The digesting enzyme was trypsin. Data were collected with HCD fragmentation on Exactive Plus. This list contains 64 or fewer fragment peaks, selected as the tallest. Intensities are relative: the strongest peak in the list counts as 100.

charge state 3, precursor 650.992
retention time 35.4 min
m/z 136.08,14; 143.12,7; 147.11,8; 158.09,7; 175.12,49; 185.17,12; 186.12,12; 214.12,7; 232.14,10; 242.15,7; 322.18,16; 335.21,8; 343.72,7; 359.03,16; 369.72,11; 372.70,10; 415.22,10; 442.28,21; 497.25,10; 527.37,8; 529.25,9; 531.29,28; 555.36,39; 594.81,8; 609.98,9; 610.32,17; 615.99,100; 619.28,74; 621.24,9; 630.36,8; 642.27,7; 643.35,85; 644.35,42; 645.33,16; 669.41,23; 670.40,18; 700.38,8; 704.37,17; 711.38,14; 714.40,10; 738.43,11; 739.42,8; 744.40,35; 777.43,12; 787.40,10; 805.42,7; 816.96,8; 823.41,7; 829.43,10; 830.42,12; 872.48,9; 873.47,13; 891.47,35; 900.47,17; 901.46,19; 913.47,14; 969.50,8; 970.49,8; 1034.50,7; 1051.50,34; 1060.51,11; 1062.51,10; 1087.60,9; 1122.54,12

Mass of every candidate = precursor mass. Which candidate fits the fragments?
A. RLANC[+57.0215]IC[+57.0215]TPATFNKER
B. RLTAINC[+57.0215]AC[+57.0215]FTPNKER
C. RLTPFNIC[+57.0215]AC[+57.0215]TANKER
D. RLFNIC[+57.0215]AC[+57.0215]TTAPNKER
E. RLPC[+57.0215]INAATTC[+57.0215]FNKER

Best fit: B

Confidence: 99%
Peak identities: 175.12 (y1); 643.35 (y5); 322.18 (y5++); 744.40 (y6); 372.70 (y6++); 891.47 (y7); 1051.50 (y8); 1122.54 (y9); 186.12 (b3++); 442.28 (b4); 555.36 (b5); 669.41 (b6); 335.21 (b6++); 829.43 (b7); 415.22 (b7++); 900.47 (b8); 1060.51 (b9); 158.09 (y1-NH3); 527.37 (a5); 872.48 (a8)